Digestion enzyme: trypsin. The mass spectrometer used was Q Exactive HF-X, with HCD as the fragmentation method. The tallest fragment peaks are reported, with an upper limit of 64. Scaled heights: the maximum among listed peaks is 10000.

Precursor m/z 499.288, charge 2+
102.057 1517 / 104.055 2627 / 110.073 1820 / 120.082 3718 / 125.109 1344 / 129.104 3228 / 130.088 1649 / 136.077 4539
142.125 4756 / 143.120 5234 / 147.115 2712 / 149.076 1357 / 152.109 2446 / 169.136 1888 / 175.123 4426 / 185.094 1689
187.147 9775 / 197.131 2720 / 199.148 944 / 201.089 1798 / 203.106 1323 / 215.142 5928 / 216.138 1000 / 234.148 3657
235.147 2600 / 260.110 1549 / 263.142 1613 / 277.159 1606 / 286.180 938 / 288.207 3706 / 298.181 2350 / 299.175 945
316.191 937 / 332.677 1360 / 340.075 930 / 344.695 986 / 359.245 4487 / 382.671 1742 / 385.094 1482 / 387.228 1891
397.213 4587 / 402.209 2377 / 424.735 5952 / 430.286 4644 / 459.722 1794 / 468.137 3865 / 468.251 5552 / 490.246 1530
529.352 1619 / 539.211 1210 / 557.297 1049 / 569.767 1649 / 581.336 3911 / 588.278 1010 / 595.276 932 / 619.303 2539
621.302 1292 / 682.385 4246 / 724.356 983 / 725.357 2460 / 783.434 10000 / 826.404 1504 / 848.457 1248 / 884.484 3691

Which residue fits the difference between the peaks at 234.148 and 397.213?
The match is tyrosine (Y): gap 163.065, residue mass 163.063.

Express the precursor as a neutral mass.
996.561 Da, where the mass equals 2 times (m/z − 1.00728).

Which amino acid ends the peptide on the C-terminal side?
K, lysine.

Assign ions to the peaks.
y1 = 147.115 | y2 = 234.148 | y3 = 397.213 | y4 = 468.251 | y5 = 581.336 | y6 = 682.385 | y7 = 783.434 | y8 = 884.484 | b2 = 215.142 | b3 = 316.191 | y1-H2O = 129.104 | y1-NH3 = 130.088 | y2-H2O = 216.138 | b2-H2O = 197.131 | b3-H2O = 298.181 | a2 = 187.147 | internal TIA = 286.180 | internal TTIA = 387.228 | immonium Y = 136.077

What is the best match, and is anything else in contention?
* LTTTIAYSK | 0.99

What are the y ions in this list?
y1, y2, y3, y4, y5, y6, y7 and y8.

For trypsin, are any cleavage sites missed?
None.

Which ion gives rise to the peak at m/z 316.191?
The annotation at m/z 316.191 is b3, which stands for the first 3 residues (LTT), charge 1+.

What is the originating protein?
2,3-butanediol dehydrogenase (KII88_05910, A0AB35G017, Leuconostoc gelidum), residues 287 to 295; number of other genes with the same peptide: 1.